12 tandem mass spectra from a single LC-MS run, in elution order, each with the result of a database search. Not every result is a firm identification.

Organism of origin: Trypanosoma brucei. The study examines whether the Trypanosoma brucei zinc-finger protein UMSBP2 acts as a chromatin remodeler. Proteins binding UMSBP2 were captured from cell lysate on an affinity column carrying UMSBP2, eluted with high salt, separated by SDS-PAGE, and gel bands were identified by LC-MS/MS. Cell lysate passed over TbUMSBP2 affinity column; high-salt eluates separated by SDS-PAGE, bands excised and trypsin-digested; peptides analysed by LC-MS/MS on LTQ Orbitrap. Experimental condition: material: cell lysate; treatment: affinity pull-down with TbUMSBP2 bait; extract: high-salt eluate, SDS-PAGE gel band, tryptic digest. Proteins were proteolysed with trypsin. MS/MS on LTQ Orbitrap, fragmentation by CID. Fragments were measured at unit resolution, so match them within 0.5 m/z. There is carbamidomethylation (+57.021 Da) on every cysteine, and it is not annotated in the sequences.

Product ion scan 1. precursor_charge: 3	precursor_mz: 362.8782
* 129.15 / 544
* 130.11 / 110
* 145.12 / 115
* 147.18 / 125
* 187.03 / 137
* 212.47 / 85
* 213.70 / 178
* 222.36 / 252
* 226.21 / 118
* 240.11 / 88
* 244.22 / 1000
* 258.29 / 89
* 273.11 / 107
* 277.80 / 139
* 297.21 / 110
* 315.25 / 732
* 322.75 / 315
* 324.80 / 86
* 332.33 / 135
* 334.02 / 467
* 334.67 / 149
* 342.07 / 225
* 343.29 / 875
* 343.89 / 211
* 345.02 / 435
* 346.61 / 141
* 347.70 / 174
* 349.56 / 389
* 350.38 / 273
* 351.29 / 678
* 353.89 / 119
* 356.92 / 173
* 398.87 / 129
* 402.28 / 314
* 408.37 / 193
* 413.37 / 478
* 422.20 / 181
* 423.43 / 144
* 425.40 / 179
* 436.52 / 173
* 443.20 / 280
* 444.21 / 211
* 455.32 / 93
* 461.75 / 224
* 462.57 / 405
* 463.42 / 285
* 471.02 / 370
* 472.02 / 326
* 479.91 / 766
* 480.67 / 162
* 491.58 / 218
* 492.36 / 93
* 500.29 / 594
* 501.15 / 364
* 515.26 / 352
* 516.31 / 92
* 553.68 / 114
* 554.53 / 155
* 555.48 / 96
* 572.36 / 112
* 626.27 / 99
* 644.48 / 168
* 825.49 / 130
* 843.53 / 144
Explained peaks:
- 129.15: y1-H2O
- 145.12: b2
- 147.18: y1
- 222.36: y4 2+
- 226.21: y2-H2O
- 244.22: y2
- 258.29: b5 2+ or b7 3+
- 273.11: b3
- 297.21: y3-H2O
- 315.25: y3
- 322.75: b6 2+
- 334.02: y9 3+
- 343.29: y6 2+
- 356.92: prec-H2O 3+
- 402.28: b4
- 413.37: b8-H2O 2+
- 422.20: b8 2+
- 443.20: y4
- 471.02: b9 2+
- 500.29: y9 2+
- 515.26: b5
- 516.31: b5 isotope
- 572.36: y5
- 825.49: b8-H2O
- 843.53: b8
Candidate: SGKELEKAPK (99%)
Intensity explained: 49% | Residues the ladder does not order: none

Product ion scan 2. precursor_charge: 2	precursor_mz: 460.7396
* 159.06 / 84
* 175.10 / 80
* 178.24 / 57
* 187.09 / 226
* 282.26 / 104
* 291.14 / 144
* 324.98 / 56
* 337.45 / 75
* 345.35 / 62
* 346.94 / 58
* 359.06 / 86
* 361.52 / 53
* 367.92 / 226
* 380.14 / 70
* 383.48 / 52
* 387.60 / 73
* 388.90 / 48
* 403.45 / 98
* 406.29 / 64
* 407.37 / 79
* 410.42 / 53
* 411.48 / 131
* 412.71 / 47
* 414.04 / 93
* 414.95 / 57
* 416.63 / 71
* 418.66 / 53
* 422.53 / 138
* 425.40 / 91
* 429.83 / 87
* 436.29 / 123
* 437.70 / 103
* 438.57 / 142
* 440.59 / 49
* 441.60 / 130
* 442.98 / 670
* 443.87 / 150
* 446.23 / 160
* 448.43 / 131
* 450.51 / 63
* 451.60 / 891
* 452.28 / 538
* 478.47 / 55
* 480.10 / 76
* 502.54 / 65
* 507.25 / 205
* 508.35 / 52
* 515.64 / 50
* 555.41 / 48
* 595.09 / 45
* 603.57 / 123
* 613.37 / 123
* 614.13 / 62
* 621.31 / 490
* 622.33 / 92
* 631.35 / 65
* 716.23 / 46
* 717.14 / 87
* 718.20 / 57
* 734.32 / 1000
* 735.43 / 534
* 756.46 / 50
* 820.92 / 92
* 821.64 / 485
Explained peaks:
- 159.06: a2
- 187.09: b2
- 282.26: b3-H2O
- 291.14: y3
- 367.92: y7 2+
- 406.29: y4
- 411.48: y8 2+
- 451.60: prec-H2O 2+
- 507.25: y5
- 508.35: y5 isotope
- 621.31: y6
- 622.33: y6 isotope
- 734.32: y7
- 735.43: y7 isotope
Candidate: VSLNTDGSK (99%)
Intensity explained: 44% | From protein: Trypanothione reductase (TPR, P39051) | Residues the ladder does not order: G7-K9

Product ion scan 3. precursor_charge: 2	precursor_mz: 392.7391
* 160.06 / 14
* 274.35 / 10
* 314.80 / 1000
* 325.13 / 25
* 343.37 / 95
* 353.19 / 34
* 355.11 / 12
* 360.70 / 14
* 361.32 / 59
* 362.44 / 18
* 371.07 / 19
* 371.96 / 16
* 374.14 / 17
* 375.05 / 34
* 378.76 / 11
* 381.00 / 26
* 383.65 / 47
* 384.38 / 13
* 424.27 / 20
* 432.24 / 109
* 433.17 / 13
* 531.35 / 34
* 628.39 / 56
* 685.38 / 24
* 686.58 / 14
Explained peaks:
- 314.80: y6 2+
- 343.37: y7 2+
- 353.19: b4
- 361.32: y3
- 362.44: y3 isotope
- 383.65: prec-H2O 2+
- 424.27: b5
- 432.24: y4
- 433.17: y4 isotope
- 531.35: y5
- 628.39: y6
- 685.38: y7
- 686.58: y7 isotope
Candidate: VGPVASVR (99%)
Intensity explained: 88% | From protein: Polyadenylate-binding protein (Tb09.211.2150, Q38DU2) | Residues the ladder does not order: S6-R8

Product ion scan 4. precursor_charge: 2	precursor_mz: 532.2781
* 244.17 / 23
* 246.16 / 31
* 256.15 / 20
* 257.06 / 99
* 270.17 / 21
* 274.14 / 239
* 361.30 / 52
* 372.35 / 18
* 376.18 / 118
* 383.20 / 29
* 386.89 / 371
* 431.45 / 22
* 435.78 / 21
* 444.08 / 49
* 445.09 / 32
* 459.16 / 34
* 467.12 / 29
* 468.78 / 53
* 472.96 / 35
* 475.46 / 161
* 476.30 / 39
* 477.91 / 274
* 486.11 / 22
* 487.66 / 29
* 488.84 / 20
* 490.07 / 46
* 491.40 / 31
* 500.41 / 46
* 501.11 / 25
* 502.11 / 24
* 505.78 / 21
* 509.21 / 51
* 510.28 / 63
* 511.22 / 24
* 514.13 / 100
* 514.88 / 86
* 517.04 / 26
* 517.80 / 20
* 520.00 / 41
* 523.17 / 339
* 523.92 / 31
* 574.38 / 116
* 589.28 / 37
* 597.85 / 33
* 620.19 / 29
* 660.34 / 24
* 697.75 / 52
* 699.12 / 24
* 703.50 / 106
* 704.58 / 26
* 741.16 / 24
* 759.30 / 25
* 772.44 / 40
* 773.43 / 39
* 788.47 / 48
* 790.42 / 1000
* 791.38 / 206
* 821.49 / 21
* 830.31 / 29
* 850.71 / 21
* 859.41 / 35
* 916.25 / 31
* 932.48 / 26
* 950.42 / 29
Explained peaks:
- 246.16: a2
- 256.15: b2-H2O
- 257.06: b2-NH3
- 274.14: b2
- 361.30: b3
- 376.18: y4
- 386.89: y8-H2O 2+
- 475.46: y5
- 476.30: y5 isotope
- 523.17: prec-H2O 2+
- 574.38: y6
- 589.28: b5
- 703.50: y7
- 704.58: y7 isotope
- 759.30: b7
- 772.44: y8-H2O
- 790.42: y8
- 791.38: y8 isotope
- 830.31: b8
- 932.48: y9-H2O
- 950.42: y9
Candidate: LCSEVVAASK (99%)
Intensity explained: 64% | From protein: Nucleolar RNA binding protein, putative (Tb09.160.3820, Q38F23) | Residues the ladder does not order: S9-K10

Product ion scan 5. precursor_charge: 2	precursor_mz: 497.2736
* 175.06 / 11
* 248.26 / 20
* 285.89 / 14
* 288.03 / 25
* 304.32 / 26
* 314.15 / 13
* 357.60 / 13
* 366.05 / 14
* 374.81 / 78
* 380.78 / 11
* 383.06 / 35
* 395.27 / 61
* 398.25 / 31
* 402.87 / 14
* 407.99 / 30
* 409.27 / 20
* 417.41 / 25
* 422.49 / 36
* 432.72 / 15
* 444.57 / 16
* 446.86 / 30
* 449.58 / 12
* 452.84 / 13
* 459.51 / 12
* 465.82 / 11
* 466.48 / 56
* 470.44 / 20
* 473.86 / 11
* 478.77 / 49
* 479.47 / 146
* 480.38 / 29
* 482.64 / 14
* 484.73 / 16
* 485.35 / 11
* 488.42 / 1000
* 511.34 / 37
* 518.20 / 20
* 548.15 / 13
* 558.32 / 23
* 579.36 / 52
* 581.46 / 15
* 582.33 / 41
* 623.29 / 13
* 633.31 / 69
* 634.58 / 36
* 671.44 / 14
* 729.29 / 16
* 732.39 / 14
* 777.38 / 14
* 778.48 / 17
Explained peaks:
- 248.26: y2
- 395.27: y3
- 398.25: b4-NH3
- 466.48: y4
- 488.42: prec-H2O 2+
- 511.34: b5-NH3
- 579.36: y5
- 582.33: b6-NH3
Candidate: QSAQLAFTK (99%)
Intensity explained: 56% | Residues the ladder does not order: Q1-Q4, T8-K9

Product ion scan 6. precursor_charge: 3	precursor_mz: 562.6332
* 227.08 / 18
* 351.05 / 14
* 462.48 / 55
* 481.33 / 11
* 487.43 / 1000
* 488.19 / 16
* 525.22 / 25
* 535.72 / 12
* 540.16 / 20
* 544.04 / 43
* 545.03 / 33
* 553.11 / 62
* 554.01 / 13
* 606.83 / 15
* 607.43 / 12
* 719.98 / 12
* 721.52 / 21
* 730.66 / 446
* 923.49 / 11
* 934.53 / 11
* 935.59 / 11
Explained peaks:
- 525.22: y14 3+
- 721.52: y13-H2O 2+
- 730.66: y13 2+
Candidate: LLPQM[Oxidation]DPAELKGETK (60%)

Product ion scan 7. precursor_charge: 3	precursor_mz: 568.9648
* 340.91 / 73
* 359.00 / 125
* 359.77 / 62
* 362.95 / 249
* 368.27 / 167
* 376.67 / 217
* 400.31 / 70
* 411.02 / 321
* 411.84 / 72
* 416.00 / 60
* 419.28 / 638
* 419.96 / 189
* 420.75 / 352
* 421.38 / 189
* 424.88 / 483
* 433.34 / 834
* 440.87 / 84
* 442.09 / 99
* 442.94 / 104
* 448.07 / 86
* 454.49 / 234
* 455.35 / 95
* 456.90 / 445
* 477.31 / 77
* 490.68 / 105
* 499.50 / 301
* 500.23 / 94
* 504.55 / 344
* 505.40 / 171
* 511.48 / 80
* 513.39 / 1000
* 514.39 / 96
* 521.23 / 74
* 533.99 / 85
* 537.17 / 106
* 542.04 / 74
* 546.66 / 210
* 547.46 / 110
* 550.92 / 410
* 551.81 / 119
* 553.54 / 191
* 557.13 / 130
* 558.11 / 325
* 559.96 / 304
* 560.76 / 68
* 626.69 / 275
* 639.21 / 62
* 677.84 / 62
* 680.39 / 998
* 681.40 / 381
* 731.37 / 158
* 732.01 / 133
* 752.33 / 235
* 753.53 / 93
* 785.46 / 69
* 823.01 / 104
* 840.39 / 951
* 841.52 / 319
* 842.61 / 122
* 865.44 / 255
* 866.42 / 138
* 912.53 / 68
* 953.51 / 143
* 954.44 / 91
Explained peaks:
- 340.91: y6 2+
- 376.67: b7 2+
- 420.75: y7 2+
- 433.34: b8 2+
- 477.31: y8 2+
- 513.39: b9 2+
- 533.99: y9 2+
- 639.21: b6
- 680.39: y6
- 681.40: y6 isotope
- 731.37: b13 2+
- 752.33: b7
- 753.53: b7 isotope
- 840.39: y7
- 841.52: y7 isotope
- 865.44: b8
- 866.42: b8 isotope
- 953.51: y8
- 954.44: y8 isotope
Candidate: HKDSGNIICPEPLPK (90%)
Intensity explained: 45% | From protein: Flagellum targeting protein kharon1 (Tb10.6k15.1500, Q38A80) | Residues the ladder does not order: H1-N6, P10-L13, P14-K15

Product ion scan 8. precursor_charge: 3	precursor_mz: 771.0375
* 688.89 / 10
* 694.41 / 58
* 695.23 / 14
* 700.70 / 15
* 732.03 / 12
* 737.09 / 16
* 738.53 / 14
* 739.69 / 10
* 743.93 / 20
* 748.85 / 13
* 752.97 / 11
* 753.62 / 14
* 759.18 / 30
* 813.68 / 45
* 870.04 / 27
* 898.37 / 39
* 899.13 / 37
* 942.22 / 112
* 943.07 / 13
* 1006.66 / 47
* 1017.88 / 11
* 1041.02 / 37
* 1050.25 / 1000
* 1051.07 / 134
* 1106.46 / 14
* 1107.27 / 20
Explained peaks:
- 813.68: y14 2+
- 870.04: y15 2+
- 898.37: y16 2+
- 942.22: y17 2+
- 1006.66: y18 2+
- 1041.02: y19-H2O 2+
- 1050.25: y19 2+
Candidate: VISESGIEEVM[Oxidation]ESDKADDITK (90%)
Intensity explained: 74% | From protein: Eukaryotic translation initiation factor 3 subunit L (Tb10.70.2570, Q38BD7) | Residues the ladder does not order: V1-I2, E8-K21

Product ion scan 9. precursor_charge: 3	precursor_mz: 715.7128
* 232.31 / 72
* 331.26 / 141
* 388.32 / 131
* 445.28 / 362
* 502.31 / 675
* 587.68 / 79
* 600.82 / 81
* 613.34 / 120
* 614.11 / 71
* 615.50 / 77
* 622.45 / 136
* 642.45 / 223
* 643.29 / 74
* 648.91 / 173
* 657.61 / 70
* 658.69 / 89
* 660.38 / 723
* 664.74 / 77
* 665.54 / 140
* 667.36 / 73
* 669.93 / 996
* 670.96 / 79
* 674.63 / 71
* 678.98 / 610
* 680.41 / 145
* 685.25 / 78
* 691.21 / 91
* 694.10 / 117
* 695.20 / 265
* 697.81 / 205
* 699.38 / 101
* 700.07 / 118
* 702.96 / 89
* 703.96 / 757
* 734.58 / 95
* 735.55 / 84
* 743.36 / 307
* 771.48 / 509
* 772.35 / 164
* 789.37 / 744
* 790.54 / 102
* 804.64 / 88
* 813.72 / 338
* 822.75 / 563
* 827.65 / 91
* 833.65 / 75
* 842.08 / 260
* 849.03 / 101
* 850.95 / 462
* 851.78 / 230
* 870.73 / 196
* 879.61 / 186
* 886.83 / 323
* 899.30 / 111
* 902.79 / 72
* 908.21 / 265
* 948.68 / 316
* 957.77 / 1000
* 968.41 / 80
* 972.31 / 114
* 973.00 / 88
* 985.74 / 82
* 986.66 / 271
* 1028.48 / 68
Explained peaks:
- 232.31: y2
- 331.26: y3
- 388.32: y4
- 445.28: y5
- 502.31: y6
- 613.34: b12-H2O 2+
- 622.45: b12 2+
- 642.45: y8-H2O
- 660.38: y8
- 669.93: b13-H2O 2+
- 678.98: b13 2+
- 734.58: b14-H2O 2+
- 743.36: b14 2+
- 789.37: y9
- 790.54: y9 isotope
- 822.75: b16 2+
- 827.65: b8
- 842.08: b17-H2O 2+
- 850.95: b17 2+
- 879.61: b18 2+
- 908.21: b19 2+
- 948.68: b20-H2O 2+
- 957.77: b20 2+
Candidate: KTAAELNVSLDTIEGTGGGVGR (99%)
Intensity explained: 58% | From protein: Dihydrolipoamide acetyltransferase component of pyruvate dehydrogenase complex (Tb10.6k15.3080, Q38AK7) | Residues the ladder does not order: K1-V8, S9-T12, G15-T16, G21-R22

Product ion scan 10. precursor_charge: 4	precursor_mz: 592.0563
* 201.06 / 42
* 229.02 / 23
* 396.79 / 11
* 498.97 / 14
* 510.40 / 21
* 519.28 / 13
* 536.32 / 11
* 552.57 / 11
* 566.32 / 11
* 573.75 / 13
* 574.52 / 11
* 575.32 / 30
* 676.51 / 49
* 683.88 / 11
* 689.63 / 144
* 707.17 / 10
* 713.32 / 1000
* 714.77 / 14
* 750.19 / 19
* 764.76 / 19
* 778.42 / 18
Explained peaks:
- 229.02: b2
- 676.51: y13 2+
- 689.63: y20 3+
- 713.32: y21 3+
Candidate: DLAGRPTVGFGYVAYATHEAAAK (90%)
Intensity explained: 81% | From protein: Polyadenylate-binding protein (Tb09.211.2150, Q38DU2) | Residues the ladder does not order: D1-L2, G4-F10, G11-K23

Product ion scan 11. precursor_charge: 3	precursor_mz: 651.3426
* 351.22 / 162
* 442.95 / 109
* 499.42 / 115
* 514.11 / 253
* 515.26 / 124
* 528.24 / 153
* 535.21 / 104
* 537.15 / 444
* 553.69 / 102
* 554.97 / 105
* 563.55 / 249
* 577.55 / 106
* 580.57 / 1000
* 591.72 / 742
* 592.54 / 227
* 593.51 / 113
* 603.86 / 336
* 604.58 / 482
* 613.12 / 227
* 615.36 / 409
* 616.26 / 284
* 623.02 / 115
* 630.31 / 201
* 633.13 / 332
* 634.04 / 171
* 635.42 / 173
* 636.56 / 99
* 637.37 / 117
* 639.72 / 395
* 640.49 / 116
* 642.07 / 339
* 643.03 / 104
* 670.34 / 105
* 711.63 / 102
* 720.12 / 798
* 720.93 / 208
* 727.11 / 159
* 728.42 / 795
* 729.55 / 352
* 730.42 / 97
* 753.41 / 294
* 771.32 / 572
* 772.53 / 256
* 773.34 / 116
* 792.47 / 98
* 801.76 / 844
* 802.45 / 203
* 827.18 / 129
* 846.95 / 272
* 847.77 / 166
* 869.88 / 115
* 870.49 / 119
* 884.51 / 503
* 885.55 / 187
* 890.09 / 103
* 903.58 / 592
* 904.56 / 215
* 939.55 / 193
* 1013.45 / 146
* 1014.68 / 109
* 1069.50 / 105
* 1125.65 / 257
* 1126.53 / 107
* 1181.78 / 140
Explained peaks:
- 351.22: b4
- 442.95: y8 2+
- 528.24: y4
- 563.55: b12 2+
- 580.57: y16 3+
- 591.72: y11 2+
- 603.86: b13-H2O 2+ or y17 3+
- 613.12: b13 2+
- 615.36: y5
- 642.07: y12 2+
- 670.34: b7
- 720.12: y14 2+
- 728.42: y6
- 729.55: y6 isotope
- 753.41: b8-H2O
- 771.32: b8
- 801.76: y15 2+
- 846.95: b17 2+
- 869.88: y16 2+
- 884.51: y8
- 885.55: y8 isotope
- 903.58: b18 2+
- 939.55: b10
- 1013.45: y9
- 1125.65: b12
- 1126.53: b12 isotope
- 1181.78: y11
Candidate: AAAHYGVTPAEGVLSHMLK (99%)
Intensity explained: 61% | From protein: Aminopeptidase, putative (Tb10.61.1870, Q387N9) | Residues the ladder does not order: G6-V7, P9-A10, H16-M17

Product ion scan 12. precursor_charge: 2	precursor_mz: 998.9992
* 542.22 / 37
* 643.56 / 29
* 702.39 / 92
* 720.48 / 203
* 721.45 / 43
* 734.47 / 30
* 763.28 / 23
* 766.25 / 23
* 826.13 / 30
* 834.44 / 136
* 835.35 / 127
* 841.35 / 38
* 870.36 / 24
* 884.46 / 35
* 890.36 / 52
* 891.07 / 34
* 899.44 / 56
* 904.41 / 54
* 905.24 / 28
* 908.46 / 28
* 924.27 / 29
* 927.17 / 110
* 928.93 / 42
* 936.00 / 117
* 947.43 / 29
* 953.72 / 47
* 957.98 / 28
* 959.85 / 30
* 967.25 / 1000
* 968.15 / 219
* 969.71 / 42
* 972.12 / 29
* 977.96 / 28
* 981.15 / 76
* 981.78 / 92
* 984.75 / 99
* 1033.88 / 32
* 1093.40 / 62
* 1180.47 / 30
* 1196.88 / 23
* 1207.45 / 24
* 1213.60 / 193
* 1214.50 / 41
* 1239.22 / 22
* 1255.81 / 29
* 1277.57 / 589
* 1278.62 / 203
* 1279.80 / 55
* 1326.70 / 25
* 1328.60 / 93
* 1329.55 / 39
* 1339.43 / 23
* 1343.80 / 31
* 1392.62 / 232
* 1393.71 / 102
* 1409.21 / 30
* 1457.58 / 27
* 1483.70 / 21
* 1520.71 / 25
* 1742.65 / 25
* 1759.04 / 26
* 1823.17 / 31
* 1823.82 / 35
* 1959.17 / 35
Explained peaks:
- 702.39: b6-H2O
- 720.48: b6
- 721.45: b6 isotope
- 834.44: y14 2+
- 904.41: y8
- 905.24: y8 isotope
- 947.43: b8-NH3
- 1093.40: b9
- 1180.47: y10
- 1207.45: b10
- 1277.57: y11
- 1278.62: y11 isotope
- 1392.62: y12
- 1393.71: y12 isotope
- 1520.71: y13
Candidate: SIEFKDPFENM[Oxidation]GAQLVR (99%)
Intensity explained: 35% | From protein: Chaperonin HSP60, mitochondrial (HSP60, Q37683) | Residues the ladder does not order: S1-E3, F8-E9, M11-R17